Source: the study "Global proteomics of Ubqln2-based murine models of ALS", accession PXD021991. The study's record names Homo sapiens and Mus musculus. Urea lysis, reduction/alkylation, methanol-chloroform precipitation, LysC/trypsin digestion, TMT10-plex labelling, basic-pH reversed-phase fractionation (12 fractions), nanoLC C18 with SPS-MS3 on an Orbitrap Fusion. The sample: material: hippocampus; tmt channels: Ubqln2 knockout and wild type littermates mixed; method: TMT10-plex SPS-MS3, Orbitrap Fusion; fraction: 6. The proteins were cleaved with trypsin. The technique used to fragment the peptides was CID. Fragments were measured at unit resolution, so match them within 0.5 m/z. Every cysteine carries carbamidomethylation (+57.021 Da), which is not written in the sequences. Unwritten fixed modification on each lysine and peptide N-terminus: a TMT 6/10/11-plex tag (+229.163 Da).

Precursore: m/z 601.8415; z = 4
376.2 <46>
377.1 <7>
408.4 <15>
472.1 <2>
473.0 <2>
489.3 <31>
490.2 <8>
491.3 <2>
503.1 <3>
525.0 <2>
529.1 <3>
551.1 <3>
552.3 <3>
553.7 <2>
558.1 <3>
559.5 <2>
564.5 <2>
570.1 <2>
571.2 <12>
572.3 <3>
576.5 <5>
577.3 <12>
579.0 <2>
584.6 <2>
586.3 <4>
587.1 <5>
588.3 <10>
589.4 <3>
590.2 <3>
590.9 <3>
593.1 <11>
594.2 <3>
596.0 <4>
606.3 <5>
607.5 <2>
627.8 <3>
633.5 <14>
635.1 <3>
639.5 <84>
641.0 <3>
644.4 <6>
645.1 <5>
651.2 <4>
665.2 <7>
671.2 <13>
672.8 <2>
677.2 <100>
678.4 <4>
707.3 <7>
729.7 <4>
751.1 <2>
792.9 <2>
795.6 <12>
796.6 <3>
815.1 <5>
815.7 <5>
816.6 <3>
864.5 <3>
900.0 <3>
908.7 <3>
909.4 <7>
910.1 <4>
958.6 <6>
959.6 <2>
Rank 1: VLEPM[Oxidation]PSTAEISTSGAVLK (0.90)
PTMs: oxidation on M5
Elemental formula: C100[13C]8H184N22[15N]2O34S
Calculated monoisotopic mass: 2403.3337 Da
Share of listed intensity explained: 29%
Backbone bonds with an ion: 5 of 18
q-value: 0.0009
Measured neutral mass: 2403.337 Da
Order not fixed by the main ion series: V1-E3, P4-M5, P6-A16
Fragment matches: y1 = 376.2 | y1 iso1 = 377.1 | b5^2 = 408.4 | y2 = 489.3 | y2 iso1 = 490.2 | b3 = 571.2 | b3 iso1 = 572.3 | b9-H2O^2 = 577.3 | y3 = 588.3 | y3 iso1 = 589.4 | y14^2 = 795.6